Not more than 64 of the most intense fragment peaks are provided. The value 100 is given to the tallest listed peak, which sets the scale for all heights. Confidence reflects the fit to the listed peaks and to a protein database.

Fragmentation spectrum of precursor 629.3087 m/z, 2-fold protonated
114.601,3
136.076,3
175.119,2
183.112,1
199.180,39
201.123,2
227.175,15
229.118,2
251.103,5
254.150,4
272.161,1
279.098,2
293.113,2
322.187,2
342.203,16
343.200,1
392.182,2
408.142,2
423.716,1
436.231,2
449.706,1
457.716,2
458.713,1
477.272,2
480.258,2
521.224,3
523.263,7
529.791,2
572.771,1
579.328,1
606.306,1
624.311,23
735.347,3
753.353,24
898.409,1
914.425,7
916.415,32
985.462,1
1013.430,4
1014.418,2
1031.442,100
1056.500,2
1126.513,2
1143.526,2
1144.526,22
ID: ILDYETSNFR
Confidence in the match: 99%
Modifications: none; Calculated mass: 1256.6037 Da; Mass error: -0.7 ppm; Cleavages seen: 9 of 9; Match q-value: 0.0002; Precursor neutral mass: 1256.603 Da
Peak assignments: 1031.442 -> y8; 199.180 -> a2; 916.415 -> y7; 753.353 -> y6; 624.311 -> y5; 1144.526 -> y9; 342.203 -> b3; 227.175 -> b2; 523.263 -> y4; 251.103 -> internal DY-CO; 1013.430 -> y8-H2O; 136.076 -> imm Y; 521.224 -> internal LDYE; 1014.418 -> y8-NH3; 436.231 -> y3; 175.119 -> y1; 229.118 -> internal LD; 293.113 -> internal YE; 408.142 -> internal DYE; 1126.513 -> y9-H2O; 279.098 -> internal DY; 322.187 -> y2; 392.182 -> internal LDY; 201.123 -> internal LD-CO; 449.706 -> y7-H2O++; 898.409 -> y7-H2O; 458.713 -> y7++; 606.306 -> y5-H2O; 572.771 -> y9++

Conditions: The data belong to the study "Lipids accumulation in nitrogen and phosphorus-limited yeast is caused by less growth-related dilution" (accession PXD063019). Species in the dataset: Yarrowia lipolytica and Rhodotorula toruloides. Sample conditions: strain: IFO0880; material: cells; method: label-free data-dependent acquisition, Orbitrap Fusion Lumos. Enzyme used for proteolysis: trypsin. Fragmentation by HCD.